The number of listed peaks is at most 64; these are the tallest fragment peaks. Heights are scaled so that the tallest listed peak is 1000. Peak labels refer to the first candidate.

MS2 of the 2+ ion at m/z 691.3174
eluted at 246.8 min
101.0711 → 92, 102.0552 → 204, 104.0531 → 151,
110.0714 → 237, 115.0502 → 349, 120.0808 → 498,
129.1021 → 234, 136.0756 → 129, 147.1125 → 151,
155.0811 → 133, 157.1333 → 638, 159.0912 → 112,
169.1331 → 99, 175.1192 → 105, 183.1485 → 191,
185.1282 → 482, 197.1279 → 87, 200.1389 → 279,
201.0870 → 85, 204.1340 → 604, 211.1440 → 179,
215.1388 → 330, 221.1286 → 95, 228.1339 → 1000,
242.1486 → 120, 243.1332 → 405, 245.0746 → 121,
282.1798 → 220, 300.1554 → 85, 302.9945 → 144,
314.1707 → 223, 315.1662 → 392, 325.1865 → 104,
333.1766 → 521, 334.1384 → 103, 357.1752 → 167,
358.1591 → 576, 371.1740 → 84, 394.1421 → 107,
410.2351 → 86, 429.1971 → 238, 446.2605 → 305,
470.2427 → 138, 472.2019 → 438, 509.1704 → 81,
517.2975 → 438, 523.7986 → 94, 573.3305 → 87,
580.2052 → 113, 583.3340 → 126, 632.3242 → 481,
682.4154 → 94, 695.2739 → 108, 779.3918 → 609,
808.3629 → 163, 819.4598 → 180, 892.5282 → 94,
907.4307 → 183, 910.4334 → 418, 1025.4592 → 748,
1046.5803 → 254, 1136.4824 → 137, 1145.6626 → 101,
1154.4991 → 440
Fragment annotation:
147.1125 → y1 +K
204.1340 → y2 +G
333.1766 → y3 +E
446.2605 → y4 +L
517.2975 → y5 +A
632.3242 → y6 +D
779.3918 → y7 +F
910.4334 → y8 +M
1025.4592 → y9 +D
1154.4991 → y10 +E
115.0502 → b1 +[+43.0058]-A
228.1339 → b2 +L
357.1752 → b3 +E
472.2019 → b4 +D
129.1021 → y1-H2O
315.1662 → y3-H2O
1136.4824 → y10-H2O
200.1389 → a2
157.1333 → int. AL-CO
185.1282 → int. AL
215.1388 → int. LE-CO
243.1332 → int. LE
245.0746 → int. ED
300.1554 → int. DAL
314.1707 → int. ALE
334.1384 → int. FDA
358.1591 → int. LED
394.1421 → int. DMF
429.1971 → int. DALE
509.1704 → int. DMFD
102.0552 → Imm-E
104.0531 → Imm-M
120.0808 → Imm-F
Possible sequences:
* [+43.0058]-ALEDMFDALEGK [0.99]
Mods: carbamylation on the N-terminus
Calculated monoisotopic mass: 1380.6231 Da
Mass error: -2.1 ppm
Backbone bonds with an ion: 11 of 11
Protein match: Carnitine O-palmitoyltransferase 2, mitochondrial (CPT2, P23786)
Precursor neutral mass: 1380.620 Da

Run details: The sample comes from Homo sapiens. Conditions of this sample: material: high-grade serous ovarian tumour tissue; clinical group: high-grade serous ovarian cancer. Protease used: trypsin. MS2 fragmentation method: HCD.